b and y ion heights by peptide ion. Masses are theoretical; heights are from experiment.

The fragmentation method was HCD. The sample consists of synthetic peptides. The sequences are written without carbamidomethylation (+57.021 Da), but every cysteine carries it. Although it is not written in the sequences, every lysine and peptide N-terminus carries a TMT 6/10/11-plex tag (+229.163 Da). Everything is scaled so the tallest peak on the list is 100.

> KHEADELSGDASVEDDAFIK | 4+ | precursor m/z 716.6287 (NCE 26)
318.7177 4 y3++
376.2757 100 y1
489.3598 100 y2
514.2718 11 b10+++
520.3005 4 b5++
537.9508 7 b11+++
566.9615 13 b12+++
584.8218 3 b6++
599.9843 3 b13+++
636.4282 67 y3
641.3638 9 b7++
642.9985 12 b14+++
681.3408 10 b15+++
684.8798 10 b8++
707.4653 14 y4
713.3906 6 b9++
719.6831 74 b16+++
743.3622 33 b17+++
770.9040 23 b10++
792.3849 4 b18+++
806.4225 41 b11++
822.4922 9 y5
849.9386 42 b12++
899.4728 31 b13++
937.5192 11 y6
963.9941 13 b14++
1021.5076 4 b15++
1066.5618 10 y7
1079.0210 10 b16++
1114.5396 24 b17++
1188.0739 5 b18++

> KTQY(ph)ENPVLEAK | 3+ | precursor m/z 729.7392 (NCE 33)
294.2177 6 b1++
344.7415 3 b2++
376.2757 18 y1
408.7708 8 b3++
443.2840 16 y6++
447.3128 29 y2
500.3055 1 y7++
530.2856 8 b4++
576.3555 40 y3
587.4281 3 b1
594.8069 22 b5++
651.8284 100 b6++
689.4395 68 y4
700.3548 27 b7++
749.8890 63 b8++
788.5079 11 y5
806.4310 20 b9++
816.5344 2 b3
870.9523 12 b10++
885.5607 28 y6
906.4709 4 b11++
999.6036 6 y7
1128.6462 2 y8
1188.6066 2 b5
1302.6495 12 b6

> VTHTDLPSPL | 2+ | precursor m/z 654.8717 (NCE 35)
132.1019 2 y1
229.1547 100 y2
316.1867 7 y3
329.2386 6 b1
392.2136 81 b5++
413.2395 9 y4
430.2863 5 b2
448.7556 26 b6++
497.2820 16 b7++
540.7980 4 b8++
567.3452 9 b3
783.4199 59 b5
896.5039 30 b6
1080.5887 7 b8

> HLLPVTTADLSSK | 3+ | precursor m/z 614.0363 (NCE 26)
297.2023 3 b3++
332.2156 1 y4++
345.7286 10 b4++
367.2291 3 b1
376.2757 23 y1
395.2628 15 b5++
445.7867 9 b6++
463.3078 50 y2
480.3132 8 b2
496.3105 5 b7++
531.8291 3 b8++
550.3398 100 y3
589.3425 91 b9++
593.3973 62 b3
624.3558 5 y10++
645.8846 6 b10++
663.4238 21 y4
680.8979 6 y11++
689.4006 5 b11++
778.4508 39 y5
789.5184 20 b5
849.4879 11 y6
890.5661 7 b6
950.5356 5 y7
991.6138 2 b7
1051.5833 4 y8
1062.6509 2 b8
1177.6779 9 b9

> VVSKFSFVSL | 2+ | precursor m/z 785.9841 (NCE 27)
219.1339 2 y2
318.2024 1 y3
329.2386 17 b1
428.3070 9 b2
510.3363 8 b5++
515.3391 2 b3
553.8524 11 b6++
627.3865 36 b7++
676.9208 100 b8++
720.4368 45 b9++
872.5970 2 b4
1143.6611 4 y8
1242.7295 6 y9

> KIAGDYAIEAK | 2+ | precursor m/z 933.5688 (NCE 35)
376.2757 73 y1
447.3128 90 y2
472.3025 17 b5++
553.8342 6 b6++
576.3555 49 y3
587.4281 100 b1
589.3527 20 b7++
645.8947 7 b8++
689.4395 20 y4
700.5121 36 b2
710.4160 9 b9++
760.4766 10 y5
771.5493 23 b3
923.5400 45 y6
943.5977 84 b5
1095.5884 11 y8
1106.6610 14 b6
1166.6255 12 y9
1177.6981 25 b7
1279.7096 11 y10
1290.7822 11 b8

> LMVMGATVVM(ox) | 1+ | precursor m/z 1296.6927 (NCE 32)
166.0532 4 y1
265.1216 7 y2
343.2543 28 b1
474.2948 58 b2
573.3632 72 b3
704.4037 61 b4
761.4251 50 b5
832.4622 82 b6
933.5099 100 b7
1032.5784 63 b8
1131.6467 61 b9

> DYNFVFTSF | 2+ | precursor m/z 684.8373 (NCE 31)
166.0863 14 y1
253.1183 21 y2
345.1971 2 b1
354.1660 4 y3
508.2605 4 b2
622.3034 38 b3
769.3718 100 b4
868.4402 88 b5
1015.5087 31 b6
1116.5563 8 b7

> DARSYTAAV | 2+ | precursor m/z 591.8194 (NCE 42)
118.0863 37 y1
189.1234 51 y2
260.1605 3 y3
330.1873 20 b4++
345.1971 63 b1
411.7190 16 b5++
416.2343 17 b2
462.2429 55 b6++
497.7614 55 b7++
524.2715 4 y5
533.2800 31 b8++
572.3354 4 b3
659.3674 3 b4
767.4046 3 y7
822.4307 2 b5
838.4418 100 y8
923.4784 7 b6
994.5155 7 b7
1065.5526 2 b8

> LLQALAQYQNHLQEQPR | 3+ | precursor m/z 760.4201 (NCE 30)
175.1190 20 y1
272.1717 41 y2
343.2543 28 b1
400.2303 31 y3
454.2408 30 y7++
456.3383 20 b2
511.2623 18 y8++
529.2729 29 y4
575.2916 8 y9++
584.3969 38 b3
655.4340 100 b4
656.8233 19 y10++
657.3315 86 y5
720.8525 6 y11++
755.4224 89 b11++
756.3711 12 y12++
768.5181 74 b5
770.4155 88 y6
811.9644 14 b12++
839.5552 72 b6
875.9937 15 b13++
907.4744 51 y7
912.4610 4 y15++
940.5150 20 b14++
967.6138 68 b7
969.0031 7 y16++
1004.5443 26 b15++
1021.5174 70 y8
1053.0707 4 b16++
1130.6771 24 b8
1149.5759 44 y9
1258.7357 18 b9
1312.6393 40 y10
1372.7786 24 b10
1440.6979 15 y11
1511.7350 11 y12

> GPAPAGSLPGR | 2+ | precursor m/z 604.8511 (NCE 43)
175.1190 83 y1
232.1404 7 y2
287.1917 94 b1
329.1932 93 y3
377.7140 9 y8++
384.2444 17 b2
442.2773 16 y4
455.2816 100 b3
529.3093 7 y5
552.3343 3 b4
586.3307 16 y6
623.3714 16 b5
657.3679 11 y7
680.3929 27 b6
754.4206 39 y8
767.4249 56 b7
825.4577 7 y9
880.5090 16 b8
922.5105 23 y10

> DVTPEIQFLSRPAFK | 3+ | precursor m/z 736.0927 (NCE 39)
345.1971 67 b1
376.2757 88 y1
444.2656 49 b2
523.3442 25 y2
545.3132 69 b3
691.4340 100 y4
718.4348 38 y10++
758.4221 33 b11++
771.4086 66 b5
831.4825 66 y12++
882.0063 34 y13++
884.4927 31 b6
931.5405 26 y14++
1012.5513 30 b7

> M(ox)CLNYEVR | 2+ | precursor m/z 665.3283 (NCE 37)
175.1190 55 y1
274.1874 100 y2
377.2056 4 b1
403.2299 3 y3
537.2363 4 b2
566.2933 4 y4
650.3203 4 b3
680.3362 6 y5
764.3632 11 b4
793.4203 16 y6
927.4266 5 b5
953.4509 20 y7
1056.4691 8 b6
1155.5376 2 b7